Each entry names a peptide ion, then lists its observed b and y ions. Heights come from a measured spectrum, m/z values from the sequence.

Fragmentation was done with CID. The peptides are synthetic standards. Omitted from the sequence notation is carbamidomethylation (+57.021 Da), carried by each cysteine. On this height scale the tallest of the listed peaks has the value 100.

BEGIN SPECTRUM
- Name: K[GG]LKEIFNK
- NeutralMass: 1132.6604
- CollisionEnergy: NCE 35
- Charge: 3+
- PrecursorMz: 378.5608
moz:363.729 abundance:100 ann:b5++
moz:408.224 abundance:60 ann:y3
moz:389.727 abundance:25 ann:y6++
moz:261.156 abundance:20 ann:y2
moz:521.308 abundance:19 ann:y4
moz:446.269 abundance:17 ann:y7++
moz:356.229 abundance:16 ann:b2
moz:650.351 abundance:12 ann:y5
moz:307.187 abundance:11 ann:b4++
moz:484.324 abundance:7 ann:b3
moz:613.367 abundance:7 ann:b4
moz:204.616 abundance:5 ann:y3++
moz:437.263 abundance:5 ann:b6++
moz:147.113 abundance:4 ann:y1
moz:242.666 abundance:3 ann:b3++
moz:325.679 abundance:3 ann:y5++
moz:891.530 abundance:3 ann:y7
moz:494.285 abundance:2 ann:b7++
moz:726.451 abundance:2 ann:b5
moz:778.446 abundance:2 ann:y6
moz:873.519 abundance:2 ann:b6
END SPECTRUM

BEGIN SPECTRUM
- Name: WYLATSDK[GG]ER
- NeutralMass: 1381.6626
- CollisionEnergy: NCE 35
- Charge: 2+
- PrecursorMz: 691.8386
moz:1033.527 abundance:100 ann:y8
moz:849.406 abundance:90 ann:y6
moz:920.443 abundance:90 ann:y7
moz:350.150 abundance:59 ann:b2
moz:748.358 abundance:52 ann:y5
moz:463.234 abundance:42 ann:b3
moz:661.326 abundance:30 ann:y4
moz:546.299 abundance:26 ann:y3
moz:517.267 abundance:25 ann:y8++
moz:635.319 abundance:22 ann:b5
moz:534.271 abundance:17 ann:b4
moz:598.799 abundance:10 ann:y9++
moz:837.378 abundance:9 ann:b7
moz:1208.558 abundance:8 ann:b9
moz:304.162 abundance:6 ann:y2
moz:425.207 abundance:3 ann:y6++
moz:460.725 abundance:3 ann:y7++
moz:722.351 abundance:3 ann:b6
moz:1079.516 abundance:3 ann:b8
moz:1196.591 abundance:3 ann:y9
moz:540.261 abundance:2 ann:b8++
moz:604.783 abundance:2 ann:b9++
END SPECTRUM

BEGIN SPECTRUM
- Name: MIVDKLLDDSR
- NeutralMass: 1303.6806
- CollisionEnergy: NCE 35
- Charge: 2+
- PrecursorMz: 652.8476
moz:262.151 abundance:100 ann:y2
moz:1043.544 abundance:94 ann:b9
moz:718.373 abundance:70 ann:y6
moz:530.785 abundance:60 ann:y9++
moz:928.517 abundance:59 ann:b8
moz:377.178 abundance:55 ann:y3
moz:605.289 abundance:51 ann:y5
moz:846.468 abundance:37 ann:y7
moz:961.495 abundance:37 ann:y8
moz:1060.563 abundance:34 ann:y9
moz:700.406 abundance:32 ann:b6
moz:587.322 abundance:26 ann:b5
moz:245.132 abundance:23 ann:b2
moz:492.205 abundance:21 ann:y4
moz:813.490 abundance:18 ann:b7
moz:459.227 abundance:15 ann:b4
moz:481.251 abundance:12 ann:y8++
moz:344.200 abundance:10 ann:b3
moz:423.738 abundance:8 ann:y7++
moz:522.276 abundance:3 ann:b9++
moz:1130.576 abundance:2 ann:b10
moz:359.690 abundance:1 ann:y6++
moz:1173.647 abundance:1 ann:y10
END SPECTRUM